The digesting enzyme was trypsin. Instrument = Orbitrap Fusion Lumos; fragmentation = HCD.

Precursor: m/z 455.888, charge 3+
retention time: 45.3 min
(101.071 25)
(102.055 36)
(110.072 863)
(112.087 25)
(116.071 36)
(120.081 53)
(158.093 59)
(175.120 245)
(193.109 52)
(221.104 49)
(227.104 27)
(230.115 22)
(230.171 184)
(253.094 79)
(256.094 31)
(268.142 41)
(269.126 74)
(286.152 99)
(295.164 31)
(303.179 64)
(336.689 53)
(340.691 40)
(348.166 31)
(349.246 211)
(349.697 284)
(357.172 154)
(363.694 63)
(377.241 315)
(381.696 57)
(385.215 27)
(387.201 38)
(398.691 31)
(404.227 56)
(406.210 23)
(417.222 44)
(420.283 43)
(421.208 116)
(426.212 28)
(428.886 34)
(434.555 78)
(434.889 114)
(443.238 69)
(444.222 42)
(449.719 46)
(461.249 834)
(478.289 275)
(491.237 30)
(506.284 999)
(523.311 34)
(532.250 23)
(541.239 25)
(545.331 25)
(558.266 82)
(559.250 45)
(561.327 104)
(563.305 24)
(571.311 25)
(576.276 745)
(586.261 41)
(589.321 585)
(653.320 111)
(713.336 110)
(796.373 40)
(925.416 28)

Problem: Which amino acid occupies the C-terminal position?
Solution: R, that is, arginine.

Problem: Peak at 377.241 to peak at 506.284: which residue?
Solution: Here the gap is 129.043, a match for glutamate (E) with its residue mass of 129.043.

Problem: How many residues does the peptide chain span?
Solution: 9 amino acid residues.

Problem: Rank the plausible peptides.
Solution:
1. (+229.16)-FEM(+15.99)HDGTQR	almost certain, 99%

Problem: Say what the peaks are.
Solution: 101.07 (imm Q), 102.06 (imm E), 110.07 (imm H), 112.09 (imm R-NH3), 120.08 (imm F), 158.09 (y1-NH3+), 175.12 (y1+), 230.12 (internal TQ), 230.17 (tag ion), 253.09 (internal HD), 286.15 (y2-NH3+), 303.18 (y2+), 348.17 (y6-H2O++), 349.25 (a1+), 357.17 (y6++), 377.24 (b1+), 387.20 (y3-NH3+), 404.23 (y3+), 434.56 (precursor-CH4SO+++), 434.89 (precursor-CH4SO+++ isotope), 443.24 (y4-H2O+), 444.22 (y4-NH3+), 461.25 (y4+), 478.29 (a2+), 506.28 (b2+), 558.27 (y5-H2O+), 559.25 (y5-NH3+), 576.28 (y5+), 589.32 (b3-CH4SO+), 653.32 (b3+), 713.34 (y6+), 796.37 (y7-CH4SO+), 925.42 (y8-CH4SO+)

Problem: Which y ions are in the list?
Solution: y1, y2, y3, y4, y5 and y6.

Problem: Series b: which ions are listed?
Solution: b1, b2 and b3.

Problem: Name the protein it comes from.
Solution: Flagellar protein FlaG protein (Dhaf_4190, B8FTV5), residues 85 to 93.

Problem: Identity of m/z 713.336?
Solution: At m/z 713.336: y6+, corresponding to the last 6 residues (HDGTQR), charge 1+.